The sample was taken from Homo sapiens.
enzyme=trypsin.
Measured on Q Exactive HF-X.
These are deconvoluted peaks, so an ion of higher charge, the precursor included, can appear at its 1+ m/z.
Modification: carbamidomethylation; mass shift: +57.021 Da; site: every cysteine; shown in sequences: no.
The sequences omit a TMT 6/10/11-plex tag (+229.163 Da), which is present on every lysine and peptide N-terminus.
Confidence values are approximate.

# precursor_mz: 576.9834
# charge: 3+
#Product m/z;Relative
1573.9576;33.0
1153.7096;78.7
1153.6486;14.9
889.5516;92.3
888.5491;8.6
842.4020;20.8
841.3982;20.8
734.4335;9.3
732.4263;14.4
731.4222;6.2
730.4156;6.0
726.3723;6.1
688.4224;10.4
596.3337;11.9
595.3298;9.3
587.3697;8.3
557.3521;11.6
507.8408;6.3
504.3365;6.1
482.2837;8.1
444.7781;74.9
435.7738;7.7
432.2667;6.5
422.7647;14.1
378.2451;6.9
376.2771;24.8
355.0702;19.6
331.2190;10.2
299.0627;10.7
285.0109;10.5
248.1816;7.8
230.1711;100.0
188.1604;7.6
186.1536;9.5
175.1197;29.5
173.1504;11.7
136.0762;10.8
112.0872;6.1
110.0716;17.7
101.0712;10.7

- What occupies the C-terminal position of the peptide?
  It is arginine (R).

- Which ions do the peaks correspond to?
  112.0872 = immonium R-NH3; 136.0762 = immonium Y; 175.1197 = y1; 230.1711 = cleaved tag; 331.2190 = b1; 432.2667 = b2; 435.7738 = y6-H2O²⁺; 444.7781 = y6²⁺; 595.3298 = b3; 726.3723 = b4; 841.3982 = b5; 842.4020 = b5+i; 888.5491 = y6

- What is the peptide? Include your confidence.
  TTYMDPTGKTR
Chance of being right: 0.99

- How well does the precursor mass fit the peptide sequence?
  Compared with the calculated m/z (576.9833), the error amounts to +0.1 ppm.

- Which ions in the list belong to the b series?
  b1, b2, b3, b4 and b5.

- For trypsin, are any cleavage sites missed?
  Number missed: 1, directly after K9.

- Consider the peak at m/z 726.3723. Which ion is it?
  It is b4 at m/z 726.3723: the first 4 residues (TTYM), charge 1+.